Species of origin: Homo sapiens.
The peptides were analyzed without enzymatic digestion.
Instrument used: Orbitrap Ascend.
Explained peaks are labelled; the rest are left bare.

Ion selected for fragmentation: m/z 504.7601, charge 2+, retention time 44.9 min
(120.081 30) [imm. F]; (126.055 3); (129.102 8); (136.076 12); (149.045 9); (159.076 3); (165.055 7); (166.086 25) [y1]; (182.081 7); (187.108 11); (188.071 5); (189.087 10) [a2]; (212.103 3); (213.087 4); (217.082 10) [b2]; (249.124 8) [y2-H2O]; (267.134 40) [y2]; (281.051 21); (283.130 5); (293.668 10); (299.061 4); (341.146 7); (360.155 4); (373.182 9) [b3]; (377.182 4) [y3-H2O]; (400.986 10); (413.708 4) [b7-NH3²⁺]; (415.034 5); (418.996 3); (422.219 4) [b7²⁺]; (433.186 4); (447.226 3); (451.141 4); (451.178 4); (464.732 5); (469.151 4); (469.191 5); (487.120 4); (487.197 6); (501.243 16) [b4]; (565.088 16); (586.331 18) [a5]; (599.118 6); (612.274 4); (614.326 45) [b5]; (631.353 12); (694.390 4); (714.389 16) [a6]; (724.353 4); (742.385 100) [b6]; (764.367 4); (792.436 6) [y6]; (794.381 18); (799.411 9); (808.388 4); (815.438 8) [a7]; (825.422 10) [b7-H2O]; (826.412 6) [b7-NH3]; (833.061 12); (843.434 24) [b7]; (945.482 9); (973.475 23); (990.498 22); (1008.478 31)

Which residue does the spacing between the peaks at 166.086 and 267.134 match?
Gap of 101.048 observed, consistent with residue mass 101.048 for threonine (T).

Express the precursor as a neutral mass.
1007.506 Da = 2 × (m/z − 1.00728).

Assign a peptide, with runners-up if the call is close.
1. SERQLQTF (almost certain, 99%)

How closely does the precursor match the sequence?
The calculated m/z is 504.7591, so the error is +2.0 ppm.